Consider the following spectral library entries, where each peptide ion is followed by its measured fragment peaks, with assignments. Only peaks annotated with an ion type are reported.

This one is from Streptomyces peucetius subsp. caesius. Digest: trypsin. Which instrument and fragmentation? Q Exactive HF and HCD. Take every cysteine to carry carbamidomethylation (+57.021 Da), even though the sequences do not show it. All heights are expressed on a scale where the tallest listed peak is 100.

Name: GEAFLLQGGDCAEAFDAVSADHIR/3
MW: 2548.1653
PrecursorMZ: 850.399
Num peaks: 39
175.119 39 y1
187.072 45 b2
191.118 16 internal AF-CO
199.180 17 internal LL-CO
201.087 13 internal EA
219.112 17 internal AF
227.175 11 internal LL
233.165 41 internal FL-CO
242.149 13 internal LQ
258.109 82 b3
261.160 25 internal FL
272.125 8 internal AEA
288.202 13 y2
332.197 20 internal AFL
334.139 10 internal AFD
358.135 13 internal QGGD
361.116 8 internal CAE
377.182 25 a4
405.179 20 b4
425.262 71 y3
490.268 18 a5
500.246 8 b5-H2O
518.263 20 b5
540.288 21 y4
611.324 21 y5
698.359 100 y6
797.426 39 y7
868.464 48 y8
895.899 14 y17^2
950.909 10 y18-H2O^2
951.409 14 y18-NH3^2
983.493 52 y9
1016.457 8 y19^2
1130.562 57 y10
1137.542 20 y21-H2O^2
1201.600 54 y11
1312.636 8 y12-H2O
1330.643 26 y12
1401.675 13 y13
Probability correct: 0.99

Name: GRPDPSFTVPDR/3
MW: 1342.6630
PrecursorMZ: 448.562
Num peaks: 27
112.087 6 Imm-R-NH3
120.081 100 Imm-F
158.092 13 y1-NH3
173.129 13 internal TV-CO
175.119 88 y1
185.092 6 internal PS
194.103 10 y3^2
197.103 12 b2-NH3
201.124 6 internal TV
213.087 14 internal PD
214.130 9 b2
273.120 5 y2-NH3
290.144 6 y2
370.172 18 y3-NH3
387.199 79 y3
426.210 63 b4
486.268 20 y4
523.266 6 b5
587.315 37 y5
592.284 21 b6-H2O
610.296 27 b6
716.369 4 y6-H2O
729.370 9 a7
734.382 9 y6
757.361 9 b7
840.403 15 b8-H2O
858.415 5 b8
Probability correct: 0.99

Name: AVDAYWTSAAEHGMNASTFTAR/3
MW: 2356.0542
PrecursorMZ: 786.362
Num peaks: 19
171.113 50 b2
175.119 100 y1
286.140 91 b3
329.183 22 a4
350.136 29 internal DAY
357.178 33 b4
596.781 22 y11^2
753.388 15 y7
826.375 28 y16^2
849.428 13 y8-H2O
867.433 30 y8
919.421 31 y17^2
998.473 15 y9
1036.474 12 b10
1055.495 81 y10
1192.555 48 y11
1321.599 21 y12
1392.634 17 y13
1550.706 13 y15
Probability correct: 0.99

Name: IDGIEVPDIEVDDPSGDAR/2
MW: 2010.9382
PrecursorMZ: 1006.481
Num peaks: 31
143.118 16 internal GI-CO
171.113 9 internal GI
175.119 8 y1
201.123 6 a2
213.087 7 internal PD
229.117 14 b2
243.134 7 internal IE
246.156 46 y2
258.143 7 a3
268.131 5 b3-H2O
286.139 44 b3
300.156 12 internal GIE
326.171 6 internal EVP
371.229 17 a4
399.223 10 b4
415.183 38 internal DGIE
455.215 3 internal PDIE
500.271 4 a5
528.256 6 b5
585.268 3 y6-NH3
602.290 100 y6
693.316 4 y13^2
717.321 18 y7
832.346 4 y8
931.407 6 y9
1060.453 12 y10
1173.549 14 y11
1367.602 5 y13-H2O
1385.620 98 y13
1484.670 7 y14
1613.712 8 y15
Probability correct: 0.99

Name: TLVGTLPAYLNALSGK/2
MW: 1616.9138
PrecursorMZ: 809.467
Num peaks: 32
129.102 7 y1-H2O
136.076 8 Imm-Y
159.077 5 internal GT
169.097 6 internal PA
187.144 78 a2
197.129 6 b2-H2O
204.135 4 y2
211.143 4 internal LP
213.160 6 internal LV
215.139 58 b2
240.135 16 internal VGT-H2O
258.145 12 internal VGT
291.167 9 y3
299.172 4 internal LNA
314.208 6 b3
332.160 8 internal PAY
353.220 11 b4-H2O
404.251 5 y4
454.268 15 b5-H2O
475.290 8 y5
517.294 7 y10^2
559.287 4 internal PAYLN
567.354 8 b6-H2O
589.330 12 y6
702.418 11 y7
865.479 6 y8
936.508 5 y9
1015.545 5 y10-H2O
1033.569 100 y10
1146.658 8 y11
1304.730 16 y13
1403.785 7 y14
Probability correct: 0.99

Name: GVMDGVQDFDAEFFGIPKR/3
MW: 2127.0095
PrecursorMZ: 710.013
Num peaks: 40
157.097 26 b2
175.119 41 y1
183.149 7 internal IP-CO
211.144 6 internal IP
219.079 6 internal MD-CO
226.155 7 internal PK
228.133 6 internal VQ
235.108 8 internal DF-CO
244.093 17 internal QD
247.075 22 internal MD
263.102 7 internal DF
272.125 11 internal DGV
295.142 4 internal FF
304.096 25 internal MDG
343.161 4 internal VQD
375.172 14 a4
378.129 8 internal DFD
383.240 12 y3-NH3
391.159 5 internal QDF
400.267 100 y3
403.164 6 b4
432.756 6 y7^2
449.167 4 internal DFDA
506.190 5 internal QDFD
513.349 10 y4
570.373 52 y5
717.443 33 y6
776.390 5 y13-H2O^2
776.878 13 y13-NH3^2
785.390 5 y13^2
785.888 7 y13^2 M+1
864.510 36 y7
920.951 4 y16^2
993.552 20 y8
1064.594 26 y9
1179.624 31 y10
1326.674 22 y11
1441.708 24 y12
1552.738 9 y13-NH3
1569.752 7 y13
Probability correct: 0.99